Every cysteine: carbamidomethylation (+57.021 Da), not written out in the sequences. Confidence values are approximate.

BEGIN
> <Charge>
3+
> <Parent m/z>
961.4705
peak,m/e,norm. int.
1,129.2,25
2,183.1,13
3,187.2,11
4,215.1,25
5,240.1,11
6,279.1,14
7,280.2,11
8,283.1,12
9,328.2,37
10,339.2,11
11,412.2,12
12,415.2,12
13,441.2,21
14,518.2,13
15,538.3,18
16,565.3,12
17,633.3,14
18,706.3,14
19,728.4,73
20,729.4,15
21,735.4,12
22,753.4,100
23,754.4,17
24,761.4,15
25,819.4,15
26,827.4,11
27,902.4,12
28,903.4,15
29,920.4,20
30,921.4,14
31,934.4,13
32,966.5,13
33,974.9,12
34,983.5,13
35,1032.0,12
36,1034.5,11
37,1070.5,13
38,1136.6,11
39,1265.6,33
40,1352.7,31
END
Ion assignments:
240.1	b2-H2O
412.2	b4-H2O
518.2	y4
706.3	y6
819.4	y7
902.4	y8-H2O
903.4	y8-NH3
920.4	y8
921.4	y8 M+1
1070.5	y18++
Likeliest peptide: EKGDEALLNYTSEFDHITLTSEELK (high, 90%)
Molecular formula: C126H196N30O47
Monoisotopic mass: 2881.3869 Da
Mass error: +1.0 ppm
Share of listed intensity explained: 18%
Bond coverage: 5 of 24
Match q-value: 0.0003
From protein: Histidinol dehydrogenase (hisD, Q110G8)
Protein positions: 43-67
Organism: Trichodesmium erythraeum
Neutral mass: 2881.390 Da

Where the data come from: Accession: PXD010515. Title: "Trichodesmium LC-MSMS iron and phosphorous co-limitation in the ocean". The biological source of the sample is Trichodesmium erythraeum IMS101. Sample details: strain: IMS101. Enzyme used for proteolysis: trypsin. The measurements were made on Orbitrap Fusion. The fragment scans are low resolution (about ±0.5 m/z).